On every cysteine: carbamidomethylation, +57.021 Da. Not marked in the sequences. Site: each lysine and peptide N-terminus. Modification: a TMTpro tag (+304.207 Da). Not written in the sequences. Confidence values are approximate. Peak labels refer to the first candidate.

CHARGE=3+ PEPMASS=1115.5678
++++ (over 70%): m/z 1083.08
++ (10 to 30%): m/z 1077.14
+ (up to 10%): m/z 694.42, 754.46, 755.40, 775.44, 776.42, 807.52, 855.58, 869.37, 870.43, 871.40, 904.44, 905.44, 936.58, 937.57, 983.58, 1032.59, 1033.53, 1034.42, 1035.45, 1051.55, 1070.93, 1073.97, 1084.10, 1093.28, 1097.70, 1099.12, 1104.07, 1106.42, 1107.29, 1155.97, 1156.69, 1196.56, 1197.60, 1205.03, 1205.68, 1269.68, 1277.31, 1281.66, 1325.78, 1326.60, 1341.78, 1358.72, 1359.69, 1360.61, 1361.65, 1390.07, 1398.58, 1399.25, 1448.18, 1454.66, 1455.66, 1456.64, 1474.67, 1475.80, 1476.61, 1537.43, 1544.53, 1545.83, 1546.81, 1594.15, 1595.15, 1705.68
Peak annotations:
807.52 y4
936.58 y5 +E
1051.55 y6 +D
1281.66 y8 +TE
904.44 b9(2+)
1032.59 b11(2+) +QQ
1205.03 b14(2+) +TED
1269.68 b15(2+) +E
855.58 b9-H3PO4(2+)
1155.97 b14-H3PO4(2+)
1277.31 b16-H3PO4(2+)
1083.08 prec-H3PO4(3+)
937.57 y5 13C
Best match: IEKFQS[Phospho]EEQQQTEDELQDK (likely, 75%)
Measured neutral mass: 3343.682 Da

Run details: The sample was sourced from Homo sapiens. Sample conditions: strain: HEK293A; material: cells; extract: streptavidin pulldown of biotinylated proteins; multiplexed conditions: Galphaq(Q209L)-TurboID, Galphaq(wild type)-TurboID, TurboID-CaaX control. Proteins were proteolysed with trypsin. Which instrument and fragmentation? Orbitrap Fusion and CID. Fragment masses are of low resolution, good to about 0.5 m/z.